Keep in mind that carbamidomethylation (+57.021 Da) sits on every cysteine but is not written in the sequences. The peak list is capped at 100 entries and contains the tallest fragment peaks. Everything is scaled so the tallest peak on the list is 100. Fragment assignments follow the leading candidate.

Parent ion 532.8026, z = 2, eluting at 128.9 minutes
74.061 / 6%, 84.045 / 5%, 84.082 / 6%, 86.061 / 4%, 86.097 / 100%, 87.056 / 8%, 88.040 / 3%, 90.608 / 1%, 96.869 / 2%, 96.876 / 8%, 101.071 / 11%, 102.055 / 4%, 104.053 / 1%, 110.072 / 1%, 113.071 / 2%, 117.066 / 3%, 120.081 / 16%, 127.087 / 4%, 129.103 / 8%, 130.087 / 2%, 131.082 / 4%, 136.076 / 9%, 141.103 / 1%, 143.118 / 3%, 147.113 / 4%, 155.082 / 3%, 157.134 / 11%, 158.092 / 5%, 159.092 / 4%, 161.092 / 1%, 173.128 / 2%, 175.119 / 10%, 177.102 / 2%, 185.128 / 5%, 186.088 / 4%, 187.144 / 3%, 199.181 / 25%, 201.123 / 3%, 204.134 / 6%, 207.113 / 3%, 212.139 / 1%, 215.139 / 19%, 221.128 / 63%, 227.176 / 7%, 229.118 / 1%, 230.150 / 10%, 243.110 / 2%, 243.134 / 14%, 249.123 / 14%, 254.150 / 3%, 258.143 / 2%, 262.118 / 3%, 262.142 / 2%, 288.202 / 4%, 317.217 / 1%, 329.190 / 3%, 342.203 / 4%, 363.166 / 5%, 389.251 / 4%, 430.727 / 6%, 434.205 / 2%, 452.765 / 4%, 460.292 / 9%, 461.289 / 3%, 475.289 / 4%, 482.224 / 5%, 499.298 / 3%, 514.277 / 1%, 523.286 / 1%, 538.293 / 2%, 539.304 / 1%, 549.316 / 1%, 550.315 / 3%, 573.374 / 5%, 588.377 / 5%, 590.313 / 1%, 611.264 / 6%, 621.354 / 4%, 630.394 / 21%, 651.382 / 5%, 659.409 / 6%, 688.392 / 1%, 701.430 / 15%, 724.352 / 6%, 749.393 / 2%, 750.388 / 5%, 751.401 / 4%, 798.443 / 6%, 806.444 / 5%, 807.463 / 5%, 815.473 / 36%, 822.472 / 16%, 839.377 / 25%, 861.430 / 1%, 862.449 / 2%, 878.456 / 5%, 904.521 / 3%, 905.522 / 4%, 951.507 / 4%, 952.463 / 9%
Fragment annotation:
ion	m/z
immonium T	74.061
immonium E-H2O	84.045
immonium K-NH3	84.082
immonium L/I	86.097
immonium E	102.055
y1-H2O	129.103
y1-NH3	130.087
immonium Y	136.076
y1	147.113
y2	204.134
a2	215.139
b2	243.134
y3	317.217
y5	475.289
y6	588.377
b5	590.313
y7	659.409
y8	822.472
y9	951.507
Peptide matches:
  IEYALGTIGK	98%
Modifications: none
Molecular formula: C49H81N11O15
Mass error: -0.7 ppm
Matched intensity: 31%
Cleavages seen: 8 of 9
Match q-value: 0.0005
Probably co-isolated: TFNAGLATLR/2 at m/z 532.30, with y1 175.119, b2 249.123, y2 288.202, b3 363.166, y3 389.251, b4 434.205, y5 573.374, y6 630.394, y7 701.430, y8 815.473

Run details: Recorded for this sample: organism: Synechococcus; treatment: cyanophage infection. The proteins had been digested by trypsin. Setup: Q Exactive, HCD.